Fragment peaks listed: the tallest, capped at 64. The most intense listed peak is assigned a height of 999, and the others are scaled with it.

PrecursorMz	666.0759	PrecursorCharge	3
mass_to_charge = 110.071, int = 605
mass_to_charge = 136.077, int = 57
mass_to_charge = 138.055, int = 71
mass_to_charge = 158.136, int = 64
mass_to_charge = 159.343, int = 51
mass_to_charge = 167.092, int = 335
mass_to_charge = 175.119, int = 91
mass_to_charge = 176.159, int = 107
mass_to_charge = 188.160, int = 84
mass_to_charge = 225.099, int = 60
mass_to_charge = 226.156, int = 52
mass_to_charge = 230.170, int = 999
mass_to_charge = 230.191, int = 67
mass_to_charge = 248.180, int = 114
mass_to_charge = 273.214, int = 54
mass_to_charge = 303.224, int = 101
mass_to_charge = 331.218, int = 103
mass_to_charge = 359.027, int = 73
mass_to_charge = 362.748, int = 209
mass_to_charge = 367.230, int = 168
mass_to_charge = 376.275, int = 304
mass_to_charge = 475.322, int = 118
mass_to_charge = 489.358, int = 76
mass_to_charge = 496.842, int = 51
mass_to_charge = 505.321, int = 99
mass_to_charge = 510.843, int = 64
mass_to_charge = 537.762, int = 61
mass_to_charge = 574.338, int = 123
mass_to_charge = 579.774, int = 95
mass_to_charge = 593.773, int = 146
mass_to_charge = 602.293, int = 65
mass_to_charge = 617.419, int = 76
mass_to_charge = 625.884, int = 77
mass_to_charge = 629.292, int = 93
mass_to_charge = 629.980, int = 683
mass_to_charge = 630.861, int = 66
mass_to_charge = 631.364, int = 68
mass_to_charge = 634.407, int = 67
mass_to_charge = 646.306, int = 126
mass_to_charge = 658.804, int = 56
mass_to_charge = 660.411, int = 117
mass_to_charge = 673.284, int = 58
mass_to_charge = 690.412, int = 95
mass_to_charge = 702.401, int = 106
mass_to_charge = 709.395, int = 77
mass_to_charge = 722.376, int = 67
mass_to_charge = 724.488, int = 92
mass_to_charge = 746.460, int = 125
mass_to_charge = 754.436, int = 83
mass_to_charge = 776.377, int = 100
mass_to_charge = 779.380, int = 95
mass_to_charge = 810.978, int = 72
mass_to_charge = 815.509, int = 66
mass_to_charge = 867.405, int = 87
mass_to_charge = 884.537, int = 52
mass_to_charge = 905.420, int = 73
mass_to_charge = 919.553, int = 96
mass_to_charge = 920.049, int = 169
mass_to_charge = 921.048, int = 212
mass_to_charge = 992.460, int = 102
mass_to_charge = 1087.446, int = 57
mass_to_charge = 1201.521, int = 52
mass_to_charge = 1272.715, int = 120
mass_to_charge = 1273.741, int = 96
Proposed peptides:
1. HK[TMT6plex]PK[TMT6plex]ATEEQLK[TMT6plex] - high
Formula: C81[13C]12H157N20[15N]3O24; Theoretical neutral mass: 1995.2085 Da; Matched intensity: 34%; Bond coverage: 6 of 10; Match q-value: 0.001; Protein match: Albumin (ALB, P02769); Order not fixed by the main ion series: H1-K4, T6-E7
Peak assignments:
cleaved tag 230.170
immonium H 110.071
y(1) 376.275
y(4) 746.460
b(4)++ 475.322
parent-NH3+++ 660.411
b(8)++ 690.412
b(9)++ 754.436
b(7)++ 625.884
y(2) 489.358
y(3) 617.419
b(10)++ 810.978
b(5)++ 510.843

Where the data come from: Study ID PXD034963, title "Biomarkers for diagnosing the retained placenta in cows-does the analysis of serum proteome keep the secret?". The sample is from Bos taurus. Sample details: material: serum; time: 12-24 h after calving; mixed groups: retained placenta and physiologic puerperium samples plus pooled internal standard. Digestion protease: trypsin. Data were collected on Q Exactive.